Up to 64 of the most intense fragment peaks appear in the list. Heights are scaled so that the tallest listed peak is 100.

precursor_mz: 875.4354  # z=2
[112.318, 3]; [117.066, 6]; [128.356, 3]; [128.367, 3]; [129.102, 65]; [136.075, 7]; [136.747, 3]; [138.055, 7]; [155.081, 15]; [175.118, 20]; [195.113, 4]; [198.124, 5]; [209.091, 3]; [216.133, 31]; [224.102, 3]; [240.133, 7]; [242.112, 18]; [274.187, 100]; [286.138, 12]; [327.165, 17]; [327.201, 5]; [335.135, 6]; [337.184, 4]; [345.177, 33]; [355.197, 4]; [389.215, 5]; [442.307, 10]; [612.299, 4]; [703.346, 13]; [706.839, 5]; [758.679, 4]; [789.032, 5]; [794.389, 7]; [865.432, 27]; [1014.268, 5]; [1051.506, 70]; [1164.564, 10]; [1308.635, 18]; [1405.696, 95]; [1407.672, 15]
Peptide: SKEPGSLGEALYEDVR
Chance of being right: 0.99
Matched intensity: 73%
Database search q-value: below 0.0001
From protein: Pyruvate:ferredoxin (Flavodoxin) oxidoreductase (HMPREF9195_00206, A0AA87NRN2)
Annotation: [(136.075, "imm. Y"), (155.081, "internal PG"), (175.118, "y1"), (198.124, "b2-H2O"), (216.133, "b2"), (224.102, "internal PGS-H2O"), (242.112, "internal PGS"), (274.187, "y2"), (327.165, "b3-H2O"), (337.184, "internal KEP-H2O"), (345.177, "b3"), (355.197, "internal KEP"), (389.215, "y3"), (703.346, "y13++"), (794.389, "y6"), (865.432, "y7"), (1051.506, "y9"), (1308.635, "y12"), (1405.696, "y13")]

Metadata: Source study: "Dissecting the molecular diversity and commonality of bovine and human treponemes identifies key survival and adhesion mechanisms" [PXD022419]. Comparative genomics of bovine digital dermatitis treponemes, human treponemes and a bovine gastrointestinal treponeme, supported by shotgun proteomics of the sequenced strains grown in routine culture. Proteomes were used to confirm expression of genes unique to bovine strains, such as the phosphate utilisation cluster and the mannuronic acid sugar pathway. Conditions of this sample: material: cell pellet. Digestion protease: trypsin. Instrument of acquisition: Q Exactive.